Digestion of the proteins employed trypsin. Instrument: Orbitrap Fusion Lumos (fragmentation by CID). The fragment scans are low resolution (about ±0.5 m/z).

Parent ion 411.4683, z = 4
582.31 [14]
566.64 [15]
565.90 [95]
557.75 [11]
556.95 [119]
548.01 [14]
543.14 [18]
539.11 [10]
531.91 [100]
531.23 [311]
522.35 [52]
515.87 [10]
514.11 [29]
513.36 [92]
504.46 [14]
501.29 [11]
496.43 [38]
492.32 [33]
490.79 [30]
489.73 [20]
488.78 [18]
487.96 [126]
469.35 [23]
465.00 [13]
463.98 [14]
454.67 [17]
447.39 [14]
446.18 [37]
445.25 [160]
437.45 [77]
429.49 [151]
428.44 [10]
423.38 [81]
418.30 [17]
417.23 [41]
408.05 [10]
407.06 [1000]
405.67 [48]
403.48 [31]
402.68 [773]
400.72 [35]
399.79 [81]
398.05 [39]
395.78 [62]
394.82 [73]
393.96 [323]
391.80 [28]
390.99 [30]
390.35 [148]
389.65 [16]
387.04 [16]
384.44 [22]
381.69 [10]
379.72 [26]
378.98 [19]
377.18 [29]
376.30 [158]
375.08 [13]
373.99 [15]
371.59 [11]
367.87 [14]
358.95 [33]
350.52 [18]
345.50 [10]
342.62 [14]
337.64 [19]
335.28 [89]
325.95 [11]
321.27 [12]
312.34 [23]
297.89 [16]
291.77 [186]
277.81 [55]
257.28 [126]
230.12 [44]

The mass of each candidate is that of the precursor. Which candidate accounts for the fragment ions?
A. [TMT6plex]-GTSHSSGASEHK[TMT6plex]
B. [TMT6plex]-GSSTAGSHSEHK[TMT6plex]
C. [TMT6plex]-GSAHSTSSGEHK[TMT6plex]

Option C.

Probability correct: 0.99
Annotated peaks: [(407.06, "prec-H2O++++"), (393.96, "y5++"), (531.23, "y8++"), (291.77, "b4++"), (445.25, "b3"), (376.30, "y1"), (429.49, "b7++"), (257.28, "y2++"), (487.96, "y7++"), (556.95, "b10-H2O++"), (565.90, "b10++"), (513.36, "y2"), (335.28, "b5++"), (423.38, "b11+++"), (437.45, "y6++"), (446.18, "b3 isotope"), (377.18, "y1 isotope")]